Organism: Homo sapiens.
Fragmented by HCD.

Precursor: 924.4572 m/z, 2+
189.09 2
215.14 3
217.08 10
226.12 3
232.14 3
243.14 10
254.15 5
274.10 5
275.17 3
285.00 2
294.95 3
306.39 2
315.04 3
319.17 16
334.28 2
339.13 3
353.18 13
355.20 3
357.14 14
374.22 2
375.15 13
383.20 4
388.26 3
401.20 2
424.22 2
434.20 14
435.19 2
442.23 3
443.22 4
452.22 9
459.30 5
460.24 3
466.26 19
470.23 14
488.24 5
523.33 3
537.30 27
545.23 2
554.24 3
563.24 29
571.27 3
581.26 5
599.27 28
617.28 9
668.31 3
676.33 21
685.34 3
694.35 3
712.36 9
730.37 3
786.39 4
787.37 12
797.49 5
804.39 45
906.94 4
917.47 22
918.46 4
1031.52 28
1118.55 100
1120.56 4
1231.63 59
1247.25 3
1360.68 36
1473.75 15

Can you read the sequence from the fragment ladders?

The neutral mass is 1846.900 Da for the 2+ precursor at m/z 924.4572.

The y ladder begins at 19.018 (water plus a proton) and is read from the C-terminus:
y2 232.14: +213.12 = a mass that would fit G + R, or N + V
y3 319.17: +87.03 = S
y4 434.20: +115.03 = D
y5 563.24: +129.04 = E
y6 676.33: +113.09 = L/I
y7 804.39: +128.06 = Q
y8 917.47: +113.08 = L/I
y9 1031.52: +114.05 = N
y10 1118.55: +87.03 = S
y11 1231.63: +113.08 = L/I
y12 1360.68: +129.05 = E
y13 1473.75: +113.07 = L/I
Interval from the last y ion to the full peptide (MH+): 374.16 = a stretch that the mass alone does not identify

The b ladder begins at 1.007 (a proton) and is read from the N-terminus:
b2 217.08: +216.07 = a mass that would fit D + T, or E + S
b3 274.10: +57.02 = G
b4 375.15: +101.05 = T
b5 488.24: +113.09 = L/I
b6 617.28: +129.04 = E
b7 730.37: +113.09 = L/I

Combined: {216.07}GTLELSNLQLEDS{213.12}. These steps give only the mass of each gap. Read L as L or I.

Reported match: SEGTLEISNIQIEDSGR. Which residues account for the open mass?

216.07 = SE (calculated 216.075)
213.12 = GR (calculated 213.123)
Total: 1846.891 Da calculated, 1846.900 Da from the precursor.

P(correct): 0.99
Fragment assignments:
a2	189.09
internal TL	215.14
b2	217.08
y2	232.14
internal LE	243.14
b3	274.10
y3	319.17
b4-H2O	357.14
b4	375.15
internal EGTL	401.20
y4	434.20
a5	460.24
b5-H2O	470.23
b5	488.24
y5-H2O	545.23
y5	563.24
b6-H2O	599.27
b6	617.28
y6	676.33
b7-H2O	712.36
b7	730.37
y7-H2O	786.39
y7-NH3	787.37
y7	804.39
y8	917.47
y9	1031.52
y10	1118.55
y11	1231.63
y12	1360.68
y13	1473.75